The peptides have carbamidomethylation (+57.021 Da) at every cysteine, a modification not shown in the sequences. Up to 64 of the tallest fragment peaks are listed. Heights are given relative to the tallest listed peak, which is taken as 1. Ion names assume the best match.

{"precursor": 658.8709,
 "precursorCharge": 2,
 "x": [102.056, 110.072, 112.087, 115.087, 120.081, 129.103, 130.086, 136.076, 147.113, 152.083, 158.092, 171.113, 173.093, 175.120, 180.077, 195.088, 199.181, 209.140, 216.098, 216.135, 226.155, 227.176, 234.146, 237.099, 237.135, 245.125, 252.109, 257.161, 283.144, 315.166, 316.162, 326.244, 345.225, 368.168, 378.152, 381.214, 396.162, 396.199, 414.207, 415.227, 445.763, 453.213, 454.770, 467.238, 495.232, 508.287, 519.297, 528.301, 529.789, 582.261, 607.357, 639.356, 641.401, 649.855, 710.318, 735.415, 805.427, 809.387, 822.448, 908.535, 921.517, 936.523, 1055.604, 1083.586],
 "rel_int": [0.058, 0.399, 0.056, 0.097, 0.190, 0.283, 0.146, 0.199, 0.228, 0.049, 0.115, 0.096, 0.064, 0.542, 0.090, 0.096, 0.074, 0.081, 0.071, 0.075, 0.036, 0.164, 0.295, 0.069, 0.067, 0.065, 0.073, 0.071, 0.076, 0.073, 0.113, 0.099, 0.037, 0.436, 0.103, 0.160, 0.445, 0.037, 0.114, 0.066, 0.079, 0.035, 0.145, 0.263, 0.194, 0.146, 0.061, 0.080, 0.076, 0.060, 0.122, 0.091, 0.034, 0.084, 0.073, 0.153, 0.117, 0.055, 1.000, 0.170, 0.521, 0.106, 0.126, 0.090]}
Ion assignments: 147.113 y1 +K | 234.146 y2 +S | 381.214 y3 +F | 414.207 b4 | 639.356 b6 +PK | 936.523 b9 +PSI | 1083.586 b10 +F | 129.103 y1-H2O | 130.086 y1-NH3 | 216.135 y2-H2O | 396.199 b4-H2O | 805.427 b8-H2O | 102.056 a1 | 173.093 a2 | 908.535 a9 | 1055.604 a10 | 649.855 parent-H2O^2+ | 112.087 R-NH3 immonium | 120.081 F immonium
First choice: EAGRPKPSIFSK
Match probability: 90%
Calculated mass: 1315.7248 Da
Matched intensity: 26%
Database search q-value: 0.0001
Protein match: Cytochrome oxidase c assembly-domain-containing protein (NCU05551, Q7S712)
Taxon: Neurospora crassa
Precursor neutral mass: 1315.727 Da
Order not fixed by the main ion series: E1-R4, P5-K6, P7-I9

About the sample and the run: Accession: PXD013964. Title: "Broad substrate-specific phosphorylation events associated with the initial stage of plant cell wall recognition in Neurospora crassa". Sample species: Neurospora crassa. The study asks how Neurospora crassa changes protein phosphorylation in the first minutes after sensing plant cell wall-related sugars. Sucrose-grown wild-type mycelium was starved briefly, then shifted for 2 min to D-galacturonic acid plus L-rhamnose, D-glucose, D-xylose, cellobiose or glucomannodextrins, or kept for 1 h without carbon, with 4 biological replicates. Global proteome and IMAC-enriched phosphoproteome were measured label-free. Experimental condition: strain: FGSC 2489; genotype: wild type; medium: Vogel's salts, pre-grown on 2% sucrose; treatment: D-xylose; dose: 2 mM; time: 2 minute. Digestion of the proteins employed trypsin. Data were collected on Q Exactive.